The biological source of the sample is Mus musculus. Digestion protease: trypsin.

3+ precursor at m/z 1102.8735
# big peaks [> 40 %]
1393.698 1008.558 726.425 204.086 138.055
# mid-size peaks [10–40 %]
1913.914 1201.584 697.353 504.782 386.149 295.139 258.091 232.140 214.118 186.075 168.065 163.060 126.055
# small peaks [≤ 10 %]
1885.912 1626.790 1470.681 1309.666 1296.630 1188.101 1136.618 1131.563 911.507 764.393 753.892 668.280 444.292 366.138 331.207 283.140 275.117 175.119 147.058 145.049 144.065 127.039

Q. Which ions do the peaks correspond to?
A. y1 = 175.119, b2 = 214.118, y2 = 232.140, PC[Carbamidomethyl] internal = 258.091, QPG internal = 283.140, y3 = 331.207, PC[Carbamidomethyl]Q internal = 386.149, y4 = 444.292, y10^2+ = 504.782, PC[Carbamidomethyl]QPGQ internal = 668.280, y13^2+ = 697.353, y7 = 726.425, y14^2+ = 753.892, y9 = 911.507, y10 = 1008.558, y21^2+ = 1131.563, y11 = 1136.618, y22^2+ = 1188.101, b10 = 1201.584, y13 = 1393.698, b13 = 1470.681, b15 = 1626.790, a17 = 1885.912, b17 = 1913.914

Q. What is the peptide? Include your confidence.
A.
#1 VNEDTMELIRGPDGVC[Propionamide]IPC[Carbamidomethyl]QPGQPGQLVGR [0.85]
#2 another sequence or form [0.15]

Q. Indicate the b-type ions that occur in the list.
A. b2, b10, b13, b15 and b17.

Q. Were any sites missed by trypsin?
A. Cleavage did not occur after R10; the total is 1.

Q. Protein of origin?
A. Long-chain fatty acid transport protein 4 (Slc27a4, Q91VE0), residues 421 to 450.